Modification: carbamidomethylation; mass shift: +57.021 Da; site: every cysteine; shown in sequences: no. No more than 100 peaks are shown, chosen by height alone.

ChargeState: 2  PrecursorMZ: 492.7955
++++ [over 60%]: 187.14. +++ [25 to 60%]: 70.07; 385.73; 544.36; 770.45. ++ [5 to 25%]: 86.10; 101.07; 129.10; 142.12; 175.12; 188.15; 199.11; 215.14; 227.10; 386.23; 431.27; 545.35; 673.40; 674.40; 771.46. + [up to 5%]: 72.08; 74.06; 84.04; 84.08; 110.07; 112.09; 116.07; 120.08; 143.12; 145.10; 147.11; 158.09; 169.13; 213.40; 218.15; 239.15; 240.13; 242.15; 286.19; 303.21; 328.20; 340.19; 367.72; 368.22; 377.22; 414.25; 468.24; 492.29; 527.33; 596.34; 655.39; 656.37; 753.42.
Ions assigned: y1 +R 175.12, y2 +K 303.21, y3 +Q 431.27, y4 +L 544.36, y5 +E 673.40, y6 +P 770.45, y6++ 385.73, b2 +TI 215.14, y1-NH3 158.09, y2-NH3 286.19, y3-NH3 414.25, y4-NH3 527.33, y5-H2O 655.39, y5-NH3 656.37, y5-H2O++ 328.20, y6-NH3 753.42, a1 74.06, a2 187.14, int(PE-CO) 199.11, int(PE) 227.10, int(LQ) 242.15, int(IPE) 340.19, int(PELQ) 468.24, int(PELQK) 596.34, imm P 70.07, imm E-H2O 84.04, imm K-NH3 84.08, imm L/I 86.10, imm Q 101.07, imm R-NH3 112.09, a2 13C 188.15, y6++ 13C 386.23, y5 13C 674.40, y6 13C 771.46
ID: TIPELQKR, 0.99
Modifications: none
Formula: C43H77N13O13
Bond coverage: 6 of 7
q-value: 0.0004
Order not fixed by the main ion series: T1-I2

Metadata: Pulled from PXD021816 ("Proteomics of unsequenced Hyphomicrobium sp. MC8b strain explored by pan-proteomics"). The sample was prepared from Hyphomicrobium sp. MC8b. Sample conditions: strain: MC8b; material: cells; medium: mineral minimal medium; time: exponential phase; genome: PRJEB40967. Proteolytic enzyme: trypsin. Instrument | Q Exactive HF.